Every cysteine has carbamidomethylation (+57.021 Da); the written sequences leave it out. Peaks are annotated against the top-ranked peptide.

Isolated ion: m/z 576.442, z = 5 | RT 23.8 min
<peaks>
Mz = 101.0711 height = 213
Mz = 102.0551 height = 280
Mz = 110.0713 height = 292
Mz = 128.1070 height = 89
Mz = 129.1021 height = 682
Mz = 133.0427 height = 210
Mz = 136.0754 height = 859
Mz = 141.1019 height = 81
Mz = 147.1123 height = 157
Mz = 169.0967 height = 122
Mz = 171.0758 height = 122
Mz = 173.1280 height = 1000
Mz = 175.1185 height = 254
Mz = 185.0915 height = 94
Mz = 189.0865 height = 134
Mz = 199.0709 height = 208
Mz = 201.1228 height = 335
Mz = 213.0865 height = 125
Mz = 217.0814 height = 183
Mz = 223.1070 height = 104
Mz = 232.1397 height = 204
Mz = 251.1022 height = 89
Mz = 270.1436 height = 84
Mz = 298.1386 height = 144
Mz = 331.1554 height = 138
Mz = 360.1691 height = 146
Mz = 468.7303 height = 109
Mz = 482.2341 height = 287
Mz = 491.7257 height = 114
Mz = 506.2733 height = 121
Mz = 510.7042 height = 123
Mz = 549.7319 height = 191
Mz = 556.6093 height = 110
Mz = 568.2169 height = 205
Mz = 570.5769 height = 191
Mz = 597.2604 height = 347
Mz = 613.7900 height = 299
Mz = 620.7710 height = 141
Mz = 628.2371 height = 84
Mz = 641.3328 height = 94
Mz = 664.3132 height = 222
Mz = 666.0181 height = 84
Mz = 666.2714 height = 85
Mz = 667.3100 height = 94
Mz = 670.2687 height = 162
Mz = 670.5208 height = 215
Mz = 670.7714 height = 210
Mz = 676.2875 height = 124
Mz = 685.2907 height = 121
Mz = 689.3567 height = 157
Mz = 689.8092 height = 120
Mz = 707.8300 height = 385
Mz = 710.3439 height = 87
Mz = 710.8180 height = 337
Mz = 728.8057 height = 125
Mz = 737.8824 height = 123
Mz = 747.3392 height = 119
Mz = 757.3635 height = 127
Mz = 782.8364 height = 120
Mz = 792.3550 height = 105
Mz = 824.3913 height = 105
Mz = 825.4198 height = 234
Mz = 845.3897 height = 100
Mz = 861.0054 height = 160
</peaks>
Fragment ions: 175.1185 = y1, 506.2733 = y4, 845.3897 = y7, 491.7257 = y8(2+), 620.7710 = y10(2+), 685.2907 = y11(2+), 728.8057 = y12(2+), 861.0054 = y23(3+), 201.1228 = b2, 676.2875 = y11-H2O(2+), 173.1280 = a2, 101.0711 = Q immonium, 102.0551 = E immonium, 110.0713 = H immonium
Peptide: TVPN[+0.9840]GGQPHSEDDSSEEEHSHDSMIR
Conf.: 0.80
Could also be: TVPNGGQ[+0.9840]PHSEDDSSEEEHSHDSMIR (confidence 0.10)
The fragments leave the site open.
Taxon: Homo sapiens | Observed mass: 2877.174 Da

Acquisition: The sample was prepared from Homo sapiens. Conditions of this sample: method: strong cation exchange fractionation; extract: strong cation exchange peptide fraction; fraction: SCX fraction 4. Enzyme: trypsin. Dissociation method: HCD.